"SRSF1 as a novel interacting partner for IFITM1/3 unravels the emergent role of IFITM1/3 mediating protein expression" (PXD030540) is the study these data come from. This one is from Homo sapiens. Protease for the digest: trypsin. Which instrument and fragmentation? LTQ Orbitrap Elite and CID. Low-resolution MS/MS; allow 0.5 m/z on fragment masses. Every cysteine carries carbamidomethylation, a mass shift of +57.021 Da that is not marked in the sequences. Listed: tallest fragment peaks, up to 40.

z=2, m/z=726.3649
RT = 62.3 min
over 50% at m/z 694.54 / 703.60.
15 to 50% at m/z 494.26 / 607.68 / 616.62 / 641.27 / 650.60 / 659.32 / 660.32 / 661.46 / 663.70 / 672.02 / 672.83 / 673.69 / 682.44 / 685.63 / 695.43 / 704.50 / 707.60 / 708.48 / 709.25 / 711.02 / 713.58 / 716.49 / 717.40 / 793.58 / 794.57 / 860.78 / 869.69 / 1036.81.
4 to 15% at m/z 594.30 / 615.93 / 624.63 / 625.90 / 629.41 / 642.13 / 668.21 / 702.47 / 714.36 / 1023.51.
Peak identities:
- y4, 494.26
- y5, 607.68
- y6, 694.54
- y7, 793.58
- y9, 1036.81
- b7, 659.32
- b7-H2O, 641.27
- y6 13C, 695.43
- y7 13C, 794.57
Peptide call: AGDGDGWVSLAELR[Label:13C(6)] (good, 85%); or something else (speculative, 15%)
Mods: a heavy SILAC label on R14
Chemical formula: C56[13C]6H96N18O22
Theoretical neutral mass: 1450.7148 Da
Mass error: +0.3 ppm
Bond coverage: 5 of 13
Taxon: Homo sapiens
Order taken from the database: A1-D5, G6-W7, A11-R14